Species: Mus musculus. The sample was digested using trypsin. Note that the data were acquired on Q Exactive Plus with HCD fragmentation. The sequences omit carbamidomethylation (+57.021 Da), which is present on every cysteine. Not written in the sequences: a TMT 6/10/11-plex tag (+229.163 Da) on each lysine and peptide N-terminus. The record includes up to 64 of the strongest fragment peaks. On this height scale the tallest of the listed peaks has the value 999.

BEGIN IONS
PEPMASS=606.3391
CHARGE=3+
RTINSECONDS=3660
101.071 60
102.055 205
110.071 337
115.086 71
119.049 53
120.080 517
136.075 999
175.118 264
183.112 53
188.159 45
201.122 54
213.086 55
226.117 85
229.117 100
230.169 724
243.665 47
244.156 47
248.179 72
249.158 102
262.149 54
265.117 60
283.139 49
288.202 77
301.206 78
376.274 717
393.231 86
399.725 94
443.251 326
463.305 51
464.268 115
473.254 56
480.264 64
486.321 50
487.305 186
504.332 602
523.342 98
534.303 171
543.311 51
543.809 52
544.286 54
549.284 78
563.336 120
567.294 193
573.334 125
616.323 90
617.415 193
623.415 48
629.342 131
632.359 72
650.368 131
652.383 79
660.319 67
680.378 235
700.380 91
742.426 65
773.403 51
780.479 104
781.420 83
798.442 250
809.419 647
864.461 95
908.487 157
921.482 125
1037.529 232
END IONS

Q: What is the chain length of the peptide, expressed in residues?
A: 11 residues in total.

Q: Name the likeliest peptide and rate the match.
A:
1. YSSLEVEYLQK (prob. 99%)

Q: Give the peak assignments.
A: {"101.071": "imm Q", "102.055": "imm E", "136.075": "imm Y", "183.112": "internal SL-H2O", "201.122": "internal SL", "229.117": "internal EV", "230.169": "whole tag", "244.156": "y2-NH3++", "376.274": "y1+", "393.231": "b1+", "480.264": "b2+", "486.321": "y2-H2O+", "487.305": "y2-NH3+", "504.332": "y2+", "549.284": "b3-H2O+", "567.294": "b3+", "617.415": "y3+", "652.383": "a4+", "680.378": "b4+", "780.479": "y4+", "781.420": "a5+", "809.419": "b5+", "908.487": "b6+", "1037.529": "b7+"}

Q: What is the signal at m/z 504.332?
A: The signal at m/z 504.332 is annotated y2+: the last 2 residues (QK), charge 1+.